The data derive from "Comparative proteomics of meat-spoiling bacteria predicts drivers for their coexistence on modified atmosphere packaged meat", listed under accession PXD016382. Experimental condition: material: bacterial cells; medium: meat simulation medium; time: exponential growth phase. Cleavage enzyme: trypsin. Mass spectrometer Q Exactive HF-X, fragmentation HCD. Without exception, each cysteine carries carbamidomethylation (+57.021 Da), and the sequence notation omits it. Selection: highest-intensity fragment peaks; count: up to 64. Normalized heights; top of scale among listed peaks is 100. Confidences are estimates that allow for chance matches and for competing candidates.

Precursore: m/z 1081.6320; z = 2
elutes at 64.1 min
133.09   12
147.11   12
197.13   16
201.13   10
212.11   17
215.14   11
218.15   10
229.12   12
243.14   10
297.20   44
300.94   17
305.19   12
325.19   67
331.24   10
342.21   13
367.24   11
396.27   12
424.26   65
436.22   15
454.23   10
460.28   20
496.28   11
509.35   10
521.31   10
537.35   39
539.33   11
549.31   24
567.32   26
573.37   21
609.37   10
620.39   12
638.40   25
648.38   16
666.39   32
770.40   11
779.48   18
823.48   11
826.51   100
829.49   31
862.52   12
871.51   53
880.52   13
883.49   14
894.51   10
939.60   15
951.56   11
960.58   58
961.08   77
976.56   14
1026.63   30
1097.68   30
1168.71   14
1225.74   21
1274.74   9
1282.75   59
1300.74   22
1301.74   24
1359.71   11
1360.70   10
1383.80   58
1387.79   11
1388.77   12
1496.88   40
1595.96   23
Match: ELPGGIVLTGGAASLPGVIELAK [90%]
Mods: none
Elemental formula: C98H168N24O30
Calculated monoisotopic mass: 2161.2358 Da
Share of listed intensity explained: 72%
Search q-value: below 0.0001
Measured neutral mass: 2161.249 Da
Labelled peaks: {"147.11": "y1", "201.13": "y2-NH3", "212.11": "PGG internal", "215.14": "a2", "218.15": "y2", "243.14": "b2", "325.19": "LPGG internal", "331.24": "y3", "367.24": "LPGV internal", "424.26": "PGGIV internal", "436.22": "b5-H2O", "454.23": "b5", "460.28": "y4", "496.28": "PGVIE internal", "537.35": "PGGIVL internal", "539.33": "a6", "549.31": "b6-H2O", "567.32": "b6", "573.37": "y5", "609.37": "PGVIEL internal", "638.40": "a7", "648.38": "b7-H2O", "666.39": "b7", "779.48": "b8", "826.51": "y8", "880.52": "b9", "939.60": "y9", "951.56": "y21-H2O(2+)", "960.58": "y21(2+)", "961.08": "y21(2+) 13C", "976.56": "b11-H2O", "1026.63": "y10", "1097.68": "y11", "1168.71": "y12", "1225.74": "y13", "1282.75": "y14", "1383.80": "y15", "1496.88": "y16", "1595.96": "y17"}
Another precursor seems to contribute: DLLNGNFSPNLFPNSLISAK (2+), giving b2 229.12, y3 305.19, y8 829.49, y12 1300.74, y13 1387.79